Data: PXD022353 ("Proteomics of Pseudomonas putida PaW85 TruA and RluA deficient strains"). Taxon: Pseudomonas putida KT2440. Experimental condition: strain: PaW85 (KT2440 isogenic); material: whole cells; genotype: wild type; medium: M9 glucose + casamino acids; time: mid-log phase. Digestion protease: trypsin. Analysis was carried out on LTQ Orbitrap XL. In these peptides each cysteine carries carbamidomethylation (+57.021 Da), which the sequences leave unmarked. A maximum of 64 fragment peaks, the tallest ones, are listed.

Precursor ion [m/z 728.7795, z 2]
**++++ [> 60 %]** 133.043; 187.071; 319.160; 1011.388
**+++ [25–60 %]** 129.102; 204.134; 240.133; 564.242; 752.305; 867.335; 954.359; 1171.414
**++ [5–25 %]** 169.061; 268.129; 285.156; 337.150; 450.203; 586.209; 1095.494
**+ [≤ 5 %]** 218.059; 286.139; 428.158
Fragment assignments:
| m/z | ion |
|---|---|
| 204.13 | y2 +GK |
| 319.16 | y3 +N(+0.98) |
| 450.20 | y4 +M |
| 564.24 | y5 +N |
| 752.31 | y7 +GM |
| 867.34 | y8 +D |
| 954.36 | y9 +S |
| 1011.39 | y10 +G |
| 1171.41 | y11 +C |
| 586.21 | y11(2+) |
| 187.07 | b2 +EG |
| 286.14 | b3 +V |
| 129.10 | y1-18 |
| 169.06 | b2-18 |
| 268.13 | b3-18 |
| 428.16 | b4-18 |
| 218.06 | internal-CG |
| 133.04 | immonium C(cam) |
Best hit: EGVCGSDGMNMN(+0.98)GK
Assignment confidence: 98%
PTMs: deamidation on N12
Calculated mass: 1455.5429 Da
Precursor error: +1.1 ppm
Share of listed intensity explained: 92%
Cleavages seen: 10 of 13
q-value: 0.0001
Protein match: Succinate dehydrogenase iron-sulfur subunit (sdhB, Q88FA8)
Protein positions: 55-68
Observed mass: 1455.544 Da
Residues the ladder does not order: E1-G2, G8-M9, G13-K14